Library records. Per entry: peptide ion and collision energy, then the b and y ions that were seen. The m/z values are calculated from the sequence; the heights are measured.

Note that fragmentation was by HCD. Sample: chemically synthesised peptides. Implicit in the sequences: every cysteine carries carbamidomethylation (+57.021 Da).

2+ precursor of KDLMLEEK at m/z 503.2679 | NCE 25
147.113 Th, 18 = y1+
244.129 Th, 9 = b2+
276.155 Th, 39 = y2+
357.213 Th, 5 = b3+
405.198 Th, 6 = y3+
439.220 Th, 1 = y7++
488.254 Th, 4 = b4+
518.282 Th, 13 = y4+
601.338 Th, 6 = b5+
649.323 Th, 18 = y5+
730.380 Th, 30 = b6+
762.407 Th, 40 = y6+
859.423 Th, 17 = b7+
877.434 Th, 100 = y7+

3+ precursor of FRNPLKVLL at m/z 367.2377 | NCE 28
132.102 Th, 41 = y1+
209.614 Th, 2 = b3++
245.186 Th, 11 = y2+
258.140 Th, 4 = b4++
304.177 Th, 15 = b2+
314.682 Th, 2 = b5++
341.747 Th, 15 = y6++
344.254 Th, 1 = y3+
378.729 Th, 4 = b6++
418.220 Th, 100 = b3+
428.264 Th, 38 = b7++
472.349 Th, 37 = y4+
476.819 Th, 3 = y8++
484.806 Th, 19 = b8++
515.273 Th, 3 = b4+
585.433 Th, 6 = y5+
628.357 Th, 44 = b5+
682.486 Th, 2 = y6+
756.452 Th, 26 = b6+
855.520 Th, 4 = b7+

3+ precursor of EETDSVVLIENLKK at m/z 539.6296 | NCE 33
147.113 Th, 20 = y1+
251.671 Th, 2 = y4++
259.092 Th, 12 = b2+
275.208 Th, 14 = y2+
316.192 Th, 3 = y5++
360.140 Th, 1 = b3+
372.734 Th, 16 = y6++
388.292 Th, 6 = y3+
429.276 Th, 20 = y7++
475.167 Th, 2 = b4+
478.811 Th, 32 = y8++
502.335 Th, 23 = y4+
528.345 Th, 12 = y9++
562.199 Th, 3 = b5+
571.861 Th, 35 = y10++
629.374 Th, 32 = y11++
631.377 Th, 66 = y5+
661.268 Th, 5 = b6+
679.898 Th, 27 = y12++
744.461 Th, 90 = y6+
760.336 Th, 4 = b7+
857.545 Th, 100 = y7+
956.614 Th, 57 = y8+
1055.682 Th, 6 = y9+
1142.714 Th, 6 = y10+
1257.741 Th, 2 = y11+

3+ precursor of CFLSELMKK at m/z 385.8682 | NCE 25
147.113 Th, 38 = y1+
203.628 Th, 3 = y3++
260.170 Th, 28 = y4++
275.208 Th, 20 = y2+
308.106 Th, 31 = b2+
324.691 Th, 6 = y5++
368.207 Th, 68 = y6++
406.248 Th, 62 = y3+
421.190 Th, 30 = b3+
424.749 Th, 100 = y7++
498.283 Th, 34 = y8++
508.222 Th, 11 = b4+
519.332 Th, 44 = y4+
637.265 Th, 6 = b5+
648.375 Th, 30 = y5+
735.407 Th, 74 = y6+
848.491 Th, 6 = y7+

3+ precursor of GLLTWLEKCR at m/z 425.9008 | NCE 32
171.113 Th, 23 = b2+
175.119 Th, 10 = y1+
232.126 Th, 1 = y3++
284.197 Th, 1 = b3+
296.647 Th, 2 = y4++
335.150 Th, 11 = y2+
353.189 Th, 12 = y5++
446.229 Th, 56 = y6++
463.245 Th, 32 = y3+
496.753 Th, 57 = y7++
553.295 Th, 34 = y8++
592.287 Th, 73 = y4+
705.371 Th, 100 = y5+
891.451 Th, 43 = y6+
992.498 Th, 10 = y7+

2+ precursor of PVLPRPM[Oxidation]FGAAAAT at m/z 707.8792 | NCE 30
120.066 Th, 13 = y1+
191.103 Th, 21 = y2+
197.128 Th, 72 = b2+
262.140 Th, 2 = y3+
310.213 Th, 37 = b3+
333.177 Th, 2 = y4+
404.231 Th, 1 = b7++
407.265 Th, 1 = b4+
477.765 Th, 3 = b8++
506.276 Th, 13 = b9++
541.794 Th, 58 = b10++
553.277 Th, 1 = y11++
577.313 Th, 100 = b11++
608.304 Th, 1 = y7+
609.819 Th, 1 = y12++
612.832 Th, 40 = b12++
648.350 Th, 7 = b13++
807.455 Th, 3 = b7+
852.392 Th, 1 = y9+
954.523 Th, 3 = b8+
1008.493 Th, 1 = y10+
1011.544 Th, 4 = b9+
1082.582 Th, 15 = b10+
1105.546 Th, 22 = y11+
1153.619 Th, 22 = b11+
1218.630 Th, 10 = y12+
1224.656 Th, 21 = b12+
1295.693 Th, 4 = b13+
1317.698 Th, 1 = y13+